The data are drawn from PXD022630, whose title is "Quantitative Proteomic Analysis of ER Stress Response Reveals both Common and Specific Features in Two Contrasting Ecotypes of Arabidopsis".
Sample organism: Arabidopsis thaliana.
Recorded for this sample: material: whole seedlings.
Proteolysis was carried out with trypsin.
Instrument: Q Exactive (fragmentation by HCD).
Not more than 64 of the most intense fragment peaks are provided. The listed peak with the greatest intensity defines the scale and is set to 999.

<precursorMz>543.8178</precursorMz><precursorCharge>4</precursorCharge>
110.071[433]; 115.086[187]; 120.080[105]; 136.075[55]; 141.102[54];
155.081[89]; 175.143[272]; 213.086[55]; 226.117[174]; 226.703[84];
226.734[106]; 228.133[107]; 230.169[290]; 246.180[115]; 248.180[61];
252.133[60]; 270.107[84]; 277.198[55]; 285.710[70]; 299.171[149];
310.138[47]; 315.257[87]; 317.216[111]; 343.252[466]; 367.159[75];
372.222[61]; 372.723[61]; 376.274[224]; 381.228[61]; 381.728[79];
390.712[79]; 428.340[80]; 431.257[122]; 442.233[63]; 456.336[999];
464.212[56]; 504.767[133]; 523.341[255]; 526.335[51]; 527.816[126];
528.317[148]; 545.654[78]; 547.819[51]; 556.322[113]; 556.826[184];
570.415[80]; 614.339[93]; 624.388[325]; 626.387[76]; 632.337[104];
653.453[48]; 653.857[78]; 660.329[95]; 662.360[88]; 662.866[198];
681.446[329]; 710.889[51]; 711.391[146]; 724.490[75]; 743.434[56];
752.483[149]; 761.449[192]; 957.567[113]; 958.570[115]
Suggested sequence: [TMT6plex]-LIPQAPPDGPPVHTFK[TMT6plex] (firm, 99%)
Precursor mass error: -4.0 ppm | Matched intensity: 64% | Backbone bonds with an ion: 12 of 15 | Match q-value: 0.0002 | Observed mass: 2171.242 Da | Stretches of unproven order: P3-Q4, P7-D8, P11-V12
Peak assignments:
  376.274 y1+
  523.341 y2+
  624.388 y3+
  761.449 y4+
  381.228 y4++
  957.567 y6+
  527.816 y7++
  556.322 y8++
  662.360 y10++
  710.889 y11++
  343.252 b1+
  456.336 b2+
  681.446 b4+
  752.483 b5+
  743.434 y4-H2O+
  372.222 y4-H2O++
  315.257 a1+
  428.340 a2+
  653.453 a4+
  724.490 a5+
  155.081 GP internal
  213.086 PD internal
  226.117 PQ internal
  252.133 GPP internal
  270.107 PDG internal
  310.138 PPD internal
  367.159 PPDG internal
  464.212 PPDGP internal
  110.071 imm H
  120.080 imm F
  230.169 tag ion
  528.317 y7++ M+1
  958.570 y6+ M+1